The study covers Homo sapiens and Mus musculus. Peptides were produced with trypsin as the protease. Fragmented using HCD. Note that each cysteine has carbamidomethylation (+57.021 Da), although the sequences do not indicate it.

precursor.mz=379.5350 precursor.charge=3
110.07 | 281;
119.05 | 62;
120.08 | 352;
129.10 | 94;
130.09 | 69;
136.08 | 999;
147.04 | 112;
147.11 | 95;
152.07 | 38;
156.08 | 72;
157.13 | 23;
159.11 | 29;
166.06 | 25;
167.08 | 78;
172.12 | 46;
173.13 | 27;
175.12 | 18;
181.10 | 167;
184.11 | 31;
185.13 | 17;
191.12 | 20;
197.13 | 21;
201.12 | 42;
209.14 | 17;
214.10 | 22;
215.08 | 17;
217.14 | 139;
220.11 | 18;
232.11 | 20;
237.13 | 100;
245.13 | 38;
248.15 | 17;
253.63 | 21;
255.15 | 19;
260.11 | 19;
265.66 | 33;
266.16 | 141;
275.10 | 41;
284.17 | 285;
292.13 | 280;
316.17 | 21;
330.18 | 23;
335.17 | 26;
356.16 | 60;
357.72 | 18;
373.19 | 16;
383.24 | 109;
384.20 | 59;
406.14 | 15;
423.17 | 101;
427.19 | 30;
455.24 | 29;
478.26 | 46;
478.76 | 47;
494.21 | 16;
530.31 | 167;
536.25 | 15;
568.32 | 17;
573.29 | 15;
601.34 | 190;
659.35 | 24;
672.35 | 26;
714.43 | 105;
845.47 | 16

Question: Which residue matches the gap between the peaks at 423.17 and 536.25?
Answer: That is a gap of 113.08, so it matches leucine or isoleucine (L/I) (residue mass 113.08).

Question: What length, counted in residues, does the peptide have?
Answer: Residue count: 9.

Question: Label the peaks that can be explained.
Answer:
- 147.11: y1
- 284.17: y2
- 383.24: y3
- 530.31: y4
- 265.66: y4++
- 601.34: y5
- 714.43: y6
- 357.72: y6++
- 845.47: y7
- 292.13: b2
- 423.17: b3
- 536.25: b4
- 129.10: y1-H2O
- 130.09: y1-NH3
- 266.16: y2-H2O
- 478.76: y8-NH3++
- 275.10: b2-NH3
- 406.14: b3-NH3
- 157.13: LA-CO internal
- 185.13: LA internal
- 209.14: VH-CO internal
- 217.14: ML-CO internal
- 232.11: QM-CO internal
- 237.13: VH internal
- 245.13: ML internal
- 260.11: QM internal
- 316.17: MLA internal
- 373.19: QML internal
- 455.24: AFVH internal
- 110.07: imm H
- 120.08: imm F
- 136.08: imm Y

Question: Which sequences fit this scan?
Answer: YQMLAFVHK
Estimated probability: 0.99
Also possible: nothing close

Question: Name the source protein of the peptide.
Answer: ARF GTPase-activating protein GIT1 (GIT1, Q9Y2X7, Homo sapiens), residues 111 to 119; it is shared, with other genes numbering 1.

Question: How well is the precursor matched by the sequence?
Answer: Theoretical m/z = 379.5356, thus error = -1.5 ppm.

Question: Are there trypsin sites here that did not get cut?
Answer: There are none.